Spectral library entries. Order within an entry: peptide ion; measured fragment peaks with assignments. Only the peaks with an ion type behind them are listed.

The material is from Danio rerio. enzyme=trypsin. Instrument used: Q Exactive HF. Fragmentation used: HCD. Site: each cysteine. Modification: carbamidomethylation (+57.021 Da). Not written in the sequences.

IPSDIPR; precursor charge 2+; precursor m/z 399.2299
157.097 63 int(PS-CO)
175.120 49 y1
183.149 72 a2
185.092 55 int(PS)
211.145 45 b2
255.145 43 y2-NH3
272.171 109 y2
300.120 45 int(PSD)
333.681 19 y6-H2O^2
342.688 999 y6^2
385.256 222 y3
413.206 34 b4
500.283 183 y4
587.315 607 y5
684.369 426 y6
Probability: 99%

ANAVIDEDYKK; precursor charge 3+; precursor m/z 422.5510
147.113 545 y1
158.092 452 a2
169.061 537 b2-NH3
186.087 764 b2
455.729 419 y7^2
505.262 257 y8^2
682.337 426 y5
797.363 999 y6
910.451 697 y7
Probability: 99%